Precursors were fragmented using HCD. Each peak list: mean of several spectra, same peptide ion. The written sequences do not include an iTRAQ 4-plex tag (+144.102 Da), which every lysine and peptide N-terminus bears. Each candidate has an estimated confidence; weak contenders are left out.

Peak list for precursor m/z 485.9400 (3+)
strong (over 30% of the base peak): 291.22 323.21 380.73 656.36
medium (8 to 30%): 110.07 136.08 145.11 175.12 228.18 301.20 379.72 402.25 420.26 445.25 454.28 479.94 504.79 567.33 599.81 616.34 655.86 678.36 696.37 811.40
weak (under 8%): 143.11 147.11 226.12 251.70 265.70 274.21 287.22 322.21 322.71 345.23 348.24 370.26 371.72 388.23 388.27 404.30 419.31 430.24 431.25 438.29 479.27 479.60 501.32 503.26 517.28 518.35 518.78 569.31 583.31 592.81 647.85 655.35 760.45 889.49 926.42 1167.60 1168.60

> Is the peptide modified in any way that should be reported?
None.

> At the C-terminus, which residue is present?
It is lysine (K).

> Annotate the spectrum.
y1 +K = 291.22, y2 +E = 420.26, y3 +F = 567.33, y4 +E = 696.37, y5 +D = 811.40, y6 +D = 926.42, y7²⁺ +K = 599.81, b2²⁺ +LK = 265.70, b3²⁺ +D = 323.21, b4 +D = 760.45, b4²⁺ = 380.73, b5 +E = 889.49, b5²⁺ = 445.25, b6²⁺ +F = 518.78, b7²⁺ +E = 583.31, y2-H2O = 402.25, y4-H2O = 678.36, b4-H2O²⁺ = 371.72, prec-H2O³⁺ = 479.94, int(KD) = 388.23, int(KDD) = 503.26, intact tag = 145.11

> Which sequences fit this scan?
LKDDEFEK
Chance of being right: 0.99